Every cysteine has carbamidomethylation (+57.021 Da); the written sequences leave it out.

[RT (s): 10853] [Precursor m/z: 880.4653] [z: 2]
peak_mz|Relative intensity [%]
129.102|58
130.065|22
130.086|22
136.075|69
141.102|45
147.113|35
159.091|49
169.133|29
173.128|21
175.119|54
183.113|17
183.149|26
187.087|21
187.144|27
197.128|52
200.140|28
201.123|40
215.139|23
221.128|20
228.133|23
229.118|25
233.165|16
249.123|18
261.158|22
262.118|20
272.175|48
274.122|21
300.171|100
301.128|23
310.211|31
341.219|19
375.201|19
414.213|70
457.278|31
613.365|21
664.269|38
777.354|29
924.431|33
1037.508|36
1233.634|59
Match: LWNLPVIFICENNK
Confidence in the match: 0.99
Close rivals: none
PTMs: only the fixed ones
Elemental formula: C82H126N20O21S
Mass error: +1.9 ppm
Bonds covered: 10 of 13
Peaks accounted for: 129.10 y(1)-H2O; 130.09 y(1)-NH3; 147.11 y(1); 159.09 imm W; 169.13 internal PV-CO; 197.13 internal PV; 200.14 internal NL-CO; 228.13 internal NL; 261.16 y(2); 272.18 a(2); 274.12 internal IC; 300.17 b(2); 301.13 internal WN; 310.21 internal LPV; 375.20 y(3); 414.21 b(3); 457.28 internal PVIF; 664.27 y(5); 777.35 y(6); 924.43 y(7); 1037.51 y(8); 1233.63 y(10)

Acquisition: Organism of origin: Schistosoma mansoni. Sample details: material: male posterior third (back end); time: adult, 45 days after mouse infection; sex: male. Cleavage enzyme: trypsin.